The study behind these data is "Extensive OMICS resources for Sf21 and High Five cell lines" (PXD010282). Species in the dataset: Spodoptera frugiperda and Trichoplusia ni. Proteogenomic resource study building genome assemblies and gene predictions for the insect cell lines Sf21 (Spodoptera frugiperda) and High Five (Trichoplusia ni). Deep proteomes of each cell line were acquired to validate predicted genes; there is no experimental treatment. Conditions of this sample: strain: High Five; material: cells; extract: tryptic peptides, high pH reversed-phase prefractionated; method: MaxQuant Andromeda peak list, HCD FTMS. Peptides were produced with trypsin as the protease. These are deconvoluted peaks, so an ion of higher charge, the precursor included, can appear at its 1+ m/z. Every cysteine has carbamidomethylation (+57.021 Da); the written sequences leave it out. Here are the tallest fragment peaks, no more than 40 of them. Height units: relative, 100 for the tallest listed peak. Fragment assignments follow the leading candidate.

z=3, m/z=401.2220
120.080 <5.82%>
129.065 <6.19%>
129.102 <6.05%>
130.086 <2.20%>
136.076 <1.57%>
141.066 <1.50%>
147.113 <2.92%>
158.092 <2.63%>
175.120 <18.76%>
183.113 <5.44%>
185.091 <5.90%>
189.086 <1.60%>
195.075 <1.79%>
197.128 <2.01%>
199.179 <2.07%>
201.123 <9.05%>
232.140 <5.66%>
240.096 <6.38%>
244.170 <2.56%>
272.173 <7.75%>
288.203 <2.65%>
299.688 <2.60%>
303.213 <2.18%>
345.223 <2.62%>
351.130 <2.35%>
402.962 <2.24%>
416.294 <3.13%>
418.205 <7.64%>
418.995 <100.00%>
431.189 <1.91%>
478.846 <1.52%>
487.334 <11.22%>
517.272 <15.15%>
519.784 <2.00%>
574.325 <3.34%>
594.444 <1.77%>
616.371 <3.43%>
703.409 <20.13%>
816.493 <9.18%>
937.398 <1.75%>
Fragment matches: {"175.120": "y1", "303.213": "y2", "416.294": "y3", "487.334": "y4", "244.170": "y4²⁺", "616.371": "y5", "703.409": "y6", "816.493": "y7", "158.092": "y1-NH3", "299.688": "y5-H2O²⁺", "240.096": "b2-H2O"}
ID: EQQLSEALKR (confident)
Precursor mass error: -1.7 ppm
Share of listed intensity explained: 28%
Bond coverage: 7 of 9
Protein: BolA-like protein 3 (LOC113506588, A0A7E5WYF9)
Protein's organism: Trichoplusia ni
Observed mass: 1200.644 Da